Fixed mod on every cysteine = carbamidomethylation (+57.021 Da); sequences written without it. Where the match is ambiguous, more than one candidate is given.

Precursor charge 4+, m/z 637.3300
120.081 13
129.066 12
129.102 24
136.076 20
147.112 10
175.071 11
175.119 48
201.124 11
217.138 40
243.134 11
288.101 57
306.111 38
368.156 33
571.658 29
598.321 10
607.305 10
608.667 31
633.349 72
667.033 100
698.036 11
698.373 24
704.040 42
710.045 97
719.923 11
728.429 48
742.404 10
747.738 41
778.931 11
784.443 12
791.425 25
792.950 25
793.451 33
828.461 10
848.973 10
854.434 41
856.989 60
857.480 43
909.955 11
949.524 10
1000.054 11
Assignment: SSMIETGQGAEGGLSLRVQNSLRR [highly likely]
Elemental formula: C103H180N36O37S; Precursor error: -4.8 ppm; Explained intensity: 66%; Bonds covered: 10 of 23; Precursor neutral mass: 2545.291 Da; Order taken from the database: G7-Q8, G12-R23
Fragment matches: 175.119 (y1), 728.429 (y13 2+), 792.950 (y14 2+), 828.461 (y15 2+), 856.989 (y16 2+), 571.658 (y16 3+), 949.524 (y18 2+), 633.349 (y18 3+), 1000.054 (y19 2+), 667.033 (y19 3+), 710.045 (y20 3+), 747.738 (y21 3+), 791.425 (y22 3+), 175.071 (b2), 306.111 (b3), 719.923 (y13-NH3 2+), 784.443 (y14-NH3 2+), 288.101 (b3-H2O), 129.066 (int(GA)), 201.124 (int(LS)), 243.134 (int(IE)), 793.451 (y14 2+ iso1)

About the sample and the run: The sample under study is from Homo sapiens. Peptides were generated by digestion with trypsin. The experiment used HCD for fragmentation.